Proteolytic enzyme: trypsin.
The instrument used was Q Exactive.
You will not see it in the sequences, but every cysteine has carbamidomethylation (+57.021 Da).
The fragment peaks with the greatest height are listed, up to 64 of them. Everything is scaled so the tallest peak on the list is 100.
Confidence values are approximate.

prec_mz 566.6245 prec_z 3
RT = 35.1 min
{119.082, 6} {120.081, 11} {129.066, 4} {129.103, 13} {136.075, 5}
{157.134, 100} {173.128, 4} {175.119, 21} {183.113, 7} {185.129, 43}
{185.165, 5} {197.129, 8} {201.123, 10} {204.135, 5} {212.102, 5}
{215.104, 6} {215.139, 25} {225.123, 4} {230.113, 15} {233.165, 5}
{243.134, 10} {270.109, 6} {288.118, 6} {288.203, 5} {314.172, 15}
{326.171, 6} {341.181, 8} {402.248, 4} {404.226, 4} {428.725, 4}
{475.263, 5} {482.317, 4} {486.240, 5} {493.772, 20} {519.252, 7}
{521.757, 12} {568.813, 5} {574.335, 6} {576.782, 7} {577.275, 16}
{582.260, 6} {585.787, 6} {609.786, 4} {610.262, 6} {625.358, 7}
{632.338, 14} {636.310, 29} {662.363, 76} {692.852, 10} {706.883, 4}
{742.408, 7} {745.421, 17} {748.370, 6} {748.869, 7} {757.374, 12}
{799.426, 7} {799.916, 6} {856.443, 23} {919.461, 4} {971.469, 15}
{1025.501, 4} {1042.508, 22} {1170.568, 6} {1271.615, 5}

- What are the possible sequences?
  - AIEITQADGHPYNLR, near certain

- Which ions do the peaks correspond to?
    175.119 y1 +R
  288.203 y2 +L
  402.248 y3 +N
  662.363 y5 +PY
  799.426 y6 +H
  856.443 y7 +G
  428.725 y7^2
  971.469 y8 +D
  486.240 y8^2
  1042.508 y9 +A
  521.757 y9^2
  1170.568 y10 +Q
  585.787 y10^2
  1271.615 y11 +T
  636.310 y11^2
  692.852 y12^2 +I
  757.374 y13^2 +E
  185.129 b2 +AI
  314.172 b3 +E
  576.782 y10-18^2
  577.275 y10-17^2
  748.370 y13-18^2
  157.134 a2
  197.129 int. IT-18
  212.102 int. TQ-18
  215.139 int. IT
  225.123 int. IE-18
  230.113 int. TQ
  243.134 int. IE
  136.075 imm. Y
  748.869 y13-18^2 iso1